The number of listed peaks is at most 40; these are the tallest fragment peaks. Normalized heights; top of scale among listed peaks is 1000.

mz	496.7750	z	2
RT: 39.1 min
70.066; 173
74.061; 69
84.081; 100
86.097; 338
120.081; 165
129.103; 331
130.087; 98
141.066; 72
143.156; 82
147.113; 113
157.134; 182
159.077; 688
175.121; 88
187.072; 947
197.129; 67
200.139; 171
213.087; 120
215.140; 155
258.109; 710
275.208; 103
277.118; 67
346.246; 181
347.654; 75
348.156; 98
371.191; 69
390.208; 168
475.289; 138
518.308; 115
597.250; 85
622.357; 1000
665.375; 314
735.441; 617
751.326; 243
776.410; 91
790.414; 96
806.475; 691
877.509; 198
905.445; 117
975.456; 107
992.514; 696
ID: DAAIFEAKK
Match confidence: 99%
Lower-ranked matches: none found
Mods: none
Cleavages seen: 8 of 8
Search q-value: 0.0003
Protein match: Squalene monooxygenase (SQLE, Q14534)
Residues: 444-452
Organism: Homo sapiens
Observed mass: 991.535 Da
Order not shown by the fragments: none
Peak assignments: imm(K-NH3) at 84.081, imm(L/I) at 86.097, imm(F) at 120.081, y1-H2O at 129.103, y1-NH3 at 130.087, y1 at 147.113, a2 at 159.077, b2 at 187.072, internal-AK at 200.139, b3 at 258.109, y2 at 275.208, internal-FE at 277.118, y3 at 346.246, internal-FEA at 348.156, b4 at 371.191, y4 at 475.289, y5 at 622.357, y6 at 735.441, y7 at 806.475, y8 at 877.509

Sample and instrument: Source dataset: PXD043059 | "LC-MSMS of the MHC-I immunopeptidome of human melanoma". The biological source of the sample is Homo sapiens. The sample: extract: MHC class I immunoprecipitated peptides. No digest: the peptides were measured without adding a protease. MS instrument: orbitrap.